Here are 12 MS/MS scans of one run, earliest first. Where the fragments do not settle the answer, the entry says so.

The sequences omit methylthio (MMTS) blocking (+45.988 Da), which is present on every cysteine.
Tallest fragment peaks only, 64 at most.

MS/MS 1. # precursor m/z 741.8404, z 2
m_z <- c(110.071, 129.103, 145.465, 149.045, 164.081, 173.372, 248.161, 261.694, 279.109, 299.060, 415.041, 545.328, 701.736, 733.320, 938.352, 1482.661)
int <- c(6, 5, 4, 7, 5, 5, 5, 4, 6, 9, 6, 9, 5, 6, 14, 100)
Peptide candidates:
  [Delta:H(2)C(2)]-HDDSSDSPAPVTTK (40%)
Peak labels: immonium H at 110.07 | y1-H2O at 129.10 | b1 at 164.08 | y2 at 248.16 | b2 at 279.11 | y5 at 545.33 | precursor-NH3^2+ at 733.32 | b9 at 938.35

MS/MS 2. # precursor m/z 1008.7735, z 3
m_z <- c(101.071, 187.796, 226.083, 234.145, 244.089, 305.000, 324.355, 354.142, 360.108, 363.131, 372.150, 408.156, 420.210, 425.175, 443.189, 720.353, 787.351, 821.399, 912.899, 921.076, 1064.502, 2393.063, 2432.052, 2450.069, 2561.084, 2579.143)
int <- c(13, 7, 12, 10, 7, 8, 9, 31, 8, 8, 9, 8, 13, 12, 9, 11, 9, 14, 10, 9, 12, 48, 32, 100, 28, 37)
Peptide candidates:
  ENQAEGPESEQDKLESADNETGKDGESK at M+3 (85%)
Formula: C119H189N35O57
Peak labels: immonium Q at 101.07 | b2-H2O at 226.08 | y2 at 234.15 | b2 at 244.09 | b3-H2O at 354.14 | b3 at 372.15 | y4 at 420.21 | b4-H2O at 425.18 | b4 at 443.19 | y7 at 720.35 | y8 at 821.40 | b17-H2O^2+ at 912.90 | y10 at 1064.50 | y22 at 2393.06 | y23-H2O at 2432.05 | y23 at 2450.07 | y24-H2O at 2561.08 | y24 at 2579.14

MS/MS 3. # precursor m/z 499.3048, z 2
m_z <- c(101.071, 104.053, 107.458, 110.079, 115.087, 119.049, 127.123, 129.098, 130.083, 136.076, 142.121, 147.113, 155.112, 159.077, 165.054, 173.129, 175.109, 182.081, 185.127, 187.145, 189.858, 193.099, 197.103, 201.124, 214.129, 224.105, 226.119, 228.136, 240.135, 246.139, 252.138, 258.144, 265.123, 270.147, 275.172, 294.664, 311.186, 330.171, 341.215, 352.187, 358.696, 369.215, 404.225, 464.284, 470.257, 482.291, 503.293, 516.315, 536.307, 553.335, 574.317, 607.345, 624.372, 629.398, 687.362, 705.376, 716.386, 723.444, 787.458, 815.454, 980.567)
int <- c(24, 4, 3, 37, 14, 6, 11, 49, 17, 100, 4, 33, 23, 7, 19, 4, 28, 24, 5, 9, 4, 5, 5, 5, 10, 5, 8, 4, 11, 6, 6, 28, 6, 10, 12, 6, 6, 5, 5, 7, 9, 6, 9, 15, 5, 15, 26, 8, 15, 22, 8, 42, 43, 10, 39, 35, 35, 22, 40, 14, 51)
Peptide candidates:
  [Delta:H(2)C(2)]-KDVIAAVQK (45%)
Peak labels: immonium Q at 101.07 | a1 at 127.12 | y1 at 147.11 | b2-H2O at 252.14 | y2-NH3 at 258.14 | b2 at 270.15 | y2 at 275.17 | a3 at 341.22 | b3-NH3 at 352.19 | b3 at 369.22 | b4-H2O at 464.28 | y5 at 516.32 | b5-NH3 at 536.31 | b5 at 553.34 | b6-NH3 at 607.35 | b6 at 624.37 | y6 at 629.40 | b7 at 723.44

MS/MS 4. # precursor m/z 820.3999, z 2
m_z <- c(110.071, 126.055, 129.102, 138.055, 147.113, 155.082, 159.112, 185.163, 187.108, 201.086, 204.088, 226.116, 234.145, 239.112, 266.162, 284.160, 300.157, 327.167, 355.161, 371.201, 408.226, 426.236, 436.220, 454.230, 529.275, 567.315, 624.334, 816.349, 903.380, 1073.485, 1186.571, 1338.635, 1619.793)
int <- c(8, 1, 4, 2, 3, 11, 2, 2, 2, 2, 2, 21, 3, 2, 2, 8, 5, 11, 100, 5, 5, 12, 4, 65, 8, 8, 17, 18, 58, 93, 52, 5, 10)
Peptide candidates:
  [Delta:H(2)C(2)]-AGAEVIGISGDDSASHK (90%)
Error: +0.2 ppm
Peak labels: immonium H at 110.07 | y1-H2O at 129.10 | y1 at 147.11 | b2 at 155.08 | int AE at 201.09 | b3 at 226.12 | y2-H2O at 266.16 | int AEV at 300.16 | a4 at 327.17 | b4 at 355.16 | y3 at 371.20 | a5 at 426.24 | b5-H2O at 436.22 | b5 at 454.23 | y5 at 529.28 | b6 at 567.32 | b7 at 624.33 | y8 at 816.35 | y9 at 903.38 | y11 at 1073.49 | y12 at 1186.57

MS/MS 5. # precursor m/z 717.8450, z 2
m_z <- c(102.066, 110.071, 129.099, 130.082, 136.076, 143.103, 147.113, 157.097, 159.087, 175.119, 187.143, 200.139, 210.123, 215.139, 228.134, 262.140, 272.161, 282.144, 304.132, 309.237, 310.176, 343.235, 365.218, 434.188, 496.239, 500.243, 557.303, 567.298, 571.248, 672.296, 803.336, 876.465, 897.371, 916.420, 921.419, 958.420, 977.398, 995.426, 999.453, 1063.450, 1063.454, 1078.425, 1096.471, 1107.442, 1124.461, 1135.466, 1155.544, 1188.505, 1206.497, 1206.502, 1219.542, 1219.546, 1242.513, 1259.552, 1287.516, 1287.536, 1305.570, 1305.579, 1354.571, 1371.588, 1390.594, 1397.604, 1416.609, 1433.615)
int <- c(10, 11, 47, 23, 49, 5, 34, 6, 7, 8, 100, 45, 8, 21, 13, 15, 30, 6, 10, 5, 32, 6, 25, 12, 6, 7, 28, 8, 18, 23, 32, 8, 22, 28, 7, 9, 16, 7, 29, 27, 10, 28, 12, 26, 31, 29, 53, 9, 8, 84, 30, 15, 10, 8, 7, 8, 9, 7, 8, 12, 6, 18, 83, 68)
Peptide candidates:
  TIGVM[Oxidation]IMTHGDDK at M+1 (99%)
Formula: C59H100N16O21S2
Peak labels: immonium H at 110.07 | y1 at 147.11 | a2 at 187.14 | b2 at 215.14 | y2 at 262.14 | b3 at 272.16 | int GVM[Oxidation] at 304.13 | y4 at 434.19 | y5 at 571.25 | y6 at 672.30 | y7 at 803.34 | y8 at 916.42 | y9-CH4SO at 999.45 | y9 at 1063.45 | y11-CH4SO at 1155.54 | y11 at 1219.55

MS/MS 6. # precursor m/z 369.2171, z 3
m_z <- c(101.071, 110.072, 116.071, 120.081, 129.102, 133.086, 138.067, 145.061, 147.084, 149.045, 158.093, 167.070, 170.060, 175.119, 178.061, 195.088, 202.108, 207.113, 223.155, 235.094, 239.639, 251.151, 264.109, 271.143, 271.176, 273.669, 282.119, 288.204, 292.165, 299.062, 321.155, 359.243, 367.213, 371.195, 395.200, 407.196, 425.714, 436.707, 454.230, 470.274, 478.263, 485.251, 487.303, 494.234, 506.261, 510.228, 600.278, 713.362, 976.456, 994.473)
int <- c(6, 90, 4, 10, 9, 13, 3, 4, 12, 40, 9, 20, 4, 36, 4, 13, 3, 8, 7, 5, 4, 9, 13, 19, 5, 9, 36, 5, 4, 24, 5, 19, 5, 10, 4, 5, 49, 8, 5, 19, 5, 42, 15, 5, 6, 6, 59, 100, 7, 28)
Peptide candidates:
  YKDVIQALR (90%)
Formula: C50H84N14O14 | Error: +0.3 ppm | Cleavage: one end was not made by the enzyme
Peak labels: immonium Q at 101.07 | y1-NH3 at 158.09 | y1 at 175.12 | y2-NH3 at 271.18 | y2 at 288.20 | b2 at 292.17 | y3 at 359.24 | b3 at 407.20 | y4-NH3 at 470.27 | y4 at 487.30 | b4 at 506.26

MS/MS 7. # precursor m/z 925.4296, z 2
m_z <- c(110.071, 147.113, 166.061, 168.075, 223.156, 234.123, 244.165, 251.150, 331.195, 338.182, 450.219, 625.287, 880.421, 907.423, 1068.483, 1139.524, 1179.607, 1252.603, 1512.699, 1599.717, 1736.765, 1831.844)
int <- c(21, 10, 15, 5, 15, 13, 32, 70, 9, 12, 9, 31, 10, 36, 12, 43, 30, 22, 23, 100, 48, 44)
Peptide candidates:
  LHSEMIAEEEAIGSSPK plus a sodium ion in place of a proton (+21.982 Da), site not determined (90%)
Peak labels: immonium H at 110.07 | y1 at 147.11 | a2 at 223.16 | y2 at 244.17 | b2 at 251.15 | y3 at 331.20 | b3 at 338.18 | y10 at 1068.48 | y11 at 1139.52 | y12 at 1252.60 | y14 at 1512.70 | y15 at 1599.72 | y16 at 1736.77

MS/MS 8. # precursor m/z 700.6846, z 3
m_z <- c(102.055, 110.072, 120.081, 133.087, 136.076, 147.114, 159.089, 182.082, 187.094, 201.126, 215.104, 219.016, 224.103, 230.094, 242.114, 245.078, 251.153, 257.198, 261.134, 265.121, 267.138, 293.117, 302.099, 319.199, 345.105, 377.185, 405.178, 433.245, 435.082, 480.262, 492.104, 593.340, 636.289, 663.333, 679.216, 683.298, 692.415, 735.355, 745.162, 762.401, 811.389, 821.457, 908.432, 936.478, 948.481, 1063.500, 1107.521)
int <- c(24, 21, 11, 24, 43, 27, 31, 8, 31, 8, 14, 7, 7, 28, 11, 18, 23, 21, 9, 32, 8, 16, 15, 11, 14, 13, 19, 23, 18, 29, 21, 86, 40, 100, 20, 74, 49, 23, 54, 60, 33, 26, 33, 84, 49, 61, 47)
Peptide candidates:
  LHTQIVEDVDGEVTENATK at M+2 (99%)
Formula: C88H144N24O35
Peak labels: immonium E at 102.06 | immonium H at 110.07 | y1 at 147.11 | int VT at 201.13 | int DV at 215.10 | int ED at 245.08 | b2 at 251.15 | int DGE at 302.10 | y3 at 319.20 | y4 at 433.25 | b4 at 480.26 | b5 at 593.34 | y6 at 663.33 | b6 at 692.42 | y7 at 762.40 | b7 at 821.46 | b8 at 936.48 | y9 at 948.48 | y10 at 1063.50

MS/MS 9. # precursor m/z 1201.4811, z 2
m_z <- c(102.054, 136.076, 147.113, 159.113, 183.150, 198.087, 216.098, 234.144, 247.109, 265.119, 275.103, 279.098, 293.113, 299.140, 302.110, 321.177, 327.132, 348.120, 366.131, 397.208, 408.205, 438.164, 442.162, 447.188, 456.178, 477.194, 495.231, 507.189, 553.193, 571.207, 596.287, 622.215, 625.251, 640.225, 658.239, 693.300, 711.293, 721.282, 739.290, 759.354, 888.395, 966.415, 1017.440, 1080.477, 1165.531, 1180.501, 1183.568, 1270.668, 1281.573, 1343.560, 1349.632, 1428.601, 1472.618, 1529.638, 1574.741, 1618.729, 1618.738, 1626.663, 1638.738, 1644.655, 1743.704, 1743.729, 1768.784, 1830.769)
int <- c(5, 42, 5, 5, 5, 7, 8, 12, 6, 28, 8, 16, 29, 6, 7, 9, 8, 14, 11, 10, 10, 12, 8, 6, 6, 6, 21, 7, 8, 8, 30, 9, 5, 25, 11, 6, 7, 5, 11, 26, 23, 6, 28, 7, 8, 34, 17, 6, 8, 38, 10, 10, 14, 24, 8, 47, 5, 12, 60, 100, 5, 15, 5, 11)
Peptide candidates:
  EYYDSVN[Deamidated]GEYYEEYTSSSSK at M+1 (90%)
Formula: C105H141N21O44
Peak labels: a1 at 102.05 | immonium Y at 136.08 | y1 at 147.11 | y2 at 234.14 | a2 at 265.12 | b2-H2O at 275.10 | int YD at 279.10 | b2 at 293.11 | int YY-CO at 299.14 | y3 at 321.18 | int YY at 327.13 | int YDS-H2O at 348.12 | int YDS at 366.13 | y4 at 408.21 | b3-H2O at 438.16 | int YYD at 442.16 | b3 at 456.18 | b4-H2O at 553.19 | b4 at 571.21 | y6 at 596.29 | b5-H2O at 640.23 | b5 at 658.24 | b6-H2O at 739.29 | y7 at 759.35 | y8 at 888.40 | y9 at 1017.44 | y10 at 1180.50 | y11 at 1343.56 | y12 at 1472.62 | y13 at 1529.64 | y14-H2O at 1626.66 | y14 at 1644.66 | y15 at 1743.73 | y16 at 1830.77

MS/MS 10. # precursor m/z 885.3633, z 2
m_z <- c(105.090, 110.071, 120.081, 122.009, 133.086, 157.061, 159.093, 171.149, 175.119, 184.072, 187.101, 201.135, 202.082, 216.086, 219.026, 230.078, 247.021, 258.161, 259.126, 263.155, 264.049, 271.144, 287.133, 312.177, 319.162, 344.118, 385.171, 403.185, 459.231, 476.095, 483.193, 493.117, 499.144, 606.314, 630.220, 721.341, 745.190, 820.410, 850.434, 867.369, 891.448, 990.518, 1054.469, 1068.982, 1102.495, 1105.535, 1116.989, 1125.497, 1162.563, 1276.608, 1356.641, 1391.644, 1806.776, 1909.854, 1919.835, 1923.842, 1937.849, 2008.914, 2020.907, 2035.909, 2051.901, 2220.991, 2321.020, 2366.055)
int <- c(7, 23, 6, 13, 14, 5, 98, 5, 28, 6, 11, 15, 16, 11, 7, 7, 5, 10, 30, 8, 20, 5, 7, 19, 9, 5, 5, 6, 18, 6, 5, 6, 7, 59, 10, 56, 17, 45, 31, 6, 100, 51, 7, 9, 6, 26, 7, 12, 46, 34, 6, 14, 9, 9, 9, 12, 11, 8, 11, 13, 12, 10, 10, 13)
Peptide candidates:
  CNNDNGDVAVDFFHR at M+1 (99%)
Formula: C73H105N23O25S2
Peak labels: immonium H at 110.07 | immonium F at 120.08 | a1 at 122.01 | y1 at 175.12 | int ND-CO at 202.08 | int ND at 230.08 | b2-NH3 at 247.02 | b2 at 264.05 | y2 at 312.18 | int NND at 344.12 | b4-NH3 at 476.10 | b4 at 493.12 | y4 at 606.31 | y5 at 721.34 | y6 at 820.41 | y7 at 891.45 | y8 at 990.52 | y9 at 1105.54 | y10 at 1162.56 | y11 at 1276.61 | y12 at 1391.64

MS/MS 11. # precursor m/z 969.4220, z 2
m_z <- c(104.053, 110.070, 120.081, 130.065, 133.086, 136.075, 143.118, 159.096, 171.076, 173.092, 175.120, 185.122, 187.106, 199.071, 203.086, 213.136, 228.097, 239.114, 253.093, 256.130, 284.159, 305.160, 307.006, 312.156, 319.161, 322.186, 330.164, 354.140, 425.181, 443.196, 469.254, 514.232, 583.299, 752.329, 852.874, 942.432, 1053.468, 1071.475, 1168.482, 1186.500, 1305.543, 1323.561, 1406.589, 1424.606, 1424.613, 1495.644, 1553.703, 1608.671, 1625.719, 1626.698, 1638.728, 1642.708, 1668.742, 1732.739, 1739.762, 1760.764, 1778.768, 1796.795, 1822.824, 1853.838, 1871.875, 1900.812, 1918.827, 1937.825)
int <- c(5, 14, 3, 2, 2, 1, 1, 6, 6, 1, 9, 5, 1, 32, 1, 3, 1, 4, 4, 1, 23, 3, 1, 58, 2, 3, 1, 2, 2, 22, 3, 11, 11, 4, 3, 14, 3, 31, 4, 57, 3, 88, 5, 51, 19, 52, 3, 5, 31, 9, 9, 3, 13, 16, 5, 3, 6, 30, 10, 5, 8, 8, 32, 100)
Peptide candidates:
  [Delta:H(2)C(2)]-DGLMATHDEETENFFR (85%)
Error: +1.7 ppm
Peak labels: immonium M at 104.05 | immonium H at 110.07 | immonium F at 120.08 | a2 at 171.08 | int AT at 173.09 | y1 at 175.12 | b2 at 199.07 | int MA at 203.09 | int TH at 239.11 | int HD at 253.09 | a3 at 284.16 | y2-NH3 at 305.16 | b3 at 312.16 | y2 at 322.19 | int THD at 354.14 | b4-H2O at 425.18 | b4 at 443.20 | y3 at 469.25 | b5 at 514.23 | y4 at 583.30 | y7 at 942.43 | y8-H2O at 1053.47 | y8 at 1071.48 | y9-H2O at 1168.48 | y9 at 1186.50 | y10-H2O at 1305.54 | y10 at 1323.56 | y11-H2O at 1406.59 | y11 at 1424.61 | y12 at 1495.64 | y13-H2O at 1608.67 | y13 at 1626.70 | y14 at 1739.76 | y15-H2O at 1778.77 | y15 at 1796.80 | precursor at 1937.83

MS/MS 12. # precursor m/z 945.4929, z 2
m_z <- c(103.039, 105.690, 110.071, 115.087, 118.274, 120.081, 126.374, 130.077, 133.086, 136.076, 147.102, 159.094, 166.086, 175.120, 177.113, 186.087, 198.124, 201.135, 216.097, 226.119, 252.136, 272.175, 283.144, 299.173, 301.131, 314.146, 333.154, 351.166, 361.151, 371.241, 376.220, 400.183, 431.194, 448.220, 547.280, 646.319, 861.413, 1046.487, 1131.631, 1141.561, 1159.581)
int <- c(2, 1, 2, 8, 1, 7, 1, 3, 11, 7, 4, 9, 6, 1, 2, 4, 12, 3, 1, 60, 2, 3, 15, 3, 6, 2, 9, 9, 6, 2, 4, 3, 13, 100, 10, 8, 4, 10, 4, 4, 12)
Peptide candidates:
  VFDGQVSQGQLIAVPQGF (90%)
Formula: C86H132N22O26 | Error: +1.6 ppm | Cleavage: one end was not made by the enzyme
Peak labels: immonium F at 120.08 | y1 at 166.09 | int GQ at 186.09 | int PQ-CO at 198.12 | int SQ at 216.10 | int PQ at 226.12 | int GQL at 299.17 | int QGQ at 314.15 | y3-H2O at 333.15 | y3 at 351.17 | int DGQV at 400.18 | y4-NH3 at 431.19 | y4 at 448.22 | y5 at 547.28 | b6 at 646.32 | b8 at 861.41 | b10 at 1046.49 | b11-H2O at 1141.56 | b11 at 1159.58

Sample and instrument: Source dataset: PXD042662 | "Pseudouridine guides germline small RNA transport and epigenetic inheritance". Biological source: Arabidopsis thaliana. Sample conditions: extract: anti-GFP immunoprecipitation. Protein digestion was performed with trypsin. Acquired on Orbitrap Exploris 480.